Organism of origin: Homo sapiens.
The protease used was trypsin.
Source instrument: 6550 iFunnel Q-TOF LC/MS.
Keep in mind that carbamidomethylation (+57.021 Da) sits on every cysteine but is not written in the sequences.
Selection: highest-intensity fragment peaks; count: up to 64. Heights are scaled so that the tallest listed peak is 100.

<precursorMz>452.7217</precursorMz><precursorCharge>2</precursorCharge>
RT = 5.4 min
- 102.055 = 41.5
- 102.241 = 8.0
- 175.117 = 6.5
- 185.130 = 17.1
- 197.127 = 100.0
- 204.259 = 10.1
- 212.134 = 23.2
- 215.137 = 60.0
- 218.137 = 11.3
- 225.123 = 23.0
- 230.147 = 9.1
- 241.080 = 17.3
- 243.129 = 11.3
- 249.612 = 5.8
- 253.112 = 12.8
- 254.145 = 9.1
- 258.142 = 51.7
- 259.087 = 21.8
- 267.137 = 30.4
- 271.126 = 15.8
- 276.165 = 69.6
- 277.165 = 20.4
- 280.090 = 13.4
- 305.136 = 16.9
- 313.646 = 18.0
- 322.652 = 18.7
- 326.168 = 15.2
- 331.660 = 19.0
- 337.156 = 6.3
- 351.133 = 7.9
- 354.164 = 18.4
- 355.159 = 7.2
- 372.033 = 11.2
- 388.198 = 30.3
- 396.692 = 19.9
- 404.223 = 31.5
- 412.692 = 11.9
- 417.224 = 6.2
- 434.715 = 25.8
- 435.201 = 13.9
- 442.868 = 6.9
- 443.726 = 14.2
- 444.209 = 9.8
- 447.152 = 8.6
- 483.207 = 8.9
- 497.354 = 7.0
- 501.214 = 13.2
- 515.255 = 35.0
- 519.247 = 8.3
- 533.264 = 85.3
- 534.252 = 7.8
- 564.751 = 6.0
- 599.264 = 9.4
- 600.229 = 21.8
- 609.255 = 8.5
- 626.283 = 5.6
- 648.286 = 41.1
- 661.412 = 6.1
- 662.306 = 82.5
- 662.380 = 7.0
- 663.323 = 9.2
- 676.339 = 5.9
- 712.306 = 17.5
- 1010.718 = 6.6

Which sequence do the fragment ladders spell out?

The precursor appears at m/z 452.7217 with charge 2+; its neutral mass is 903.429 Da.

y ions: C-terminus first, starting mass water plus a proton (19.018):
y1 175.117: +156.099 = R
y2 276.165: +101.048 = T
y3 404.223: +128.058 = Q
y4 533.264: +129.041 = E
y5 662.306: +129.042 = E
Going from the last y ion to the whole peptide (MH+): 242.13 = possibly E + L/I, or K + N

b series, N-terminal end first, starting from the mass of a proton (1.007):
b2 243.129: +242.122 = possibly E + L/I, or K + N
b4 501.214: +258.085 = maybe E + E
The last b ion falls 385.21 short of MH+ minus water, which corresponds to an unassigned stretch

That gives {242.122}EEQTR; these steps do not settle the rest.

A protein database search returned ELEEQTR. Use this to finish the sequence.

242.122 = EL (calculated 242.127)
Whole peptide: calculated 903.430 Da, measured 903.429.

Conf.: secure
Peak labels:
175.117 y(1)
276.165 y(2)
404.223 y(3)
533.264 y(4)
267.137 y(4)(2+)
662.306 y(5)
331.660 y(5)(2+)
388.198 y(6)(2+)
243.129 b(2)
501.214 b(4)
515.255 y(4)-H2O
322.652 y(5)-H2O(2+)
225.123 b(2)-H2O
354.164 b(3)-H2O
483.207 b(4)-H2O
712.306 b(6)-H2O
102.055 a(1)
215.137 a(2)
444.209 p-NH3(2+)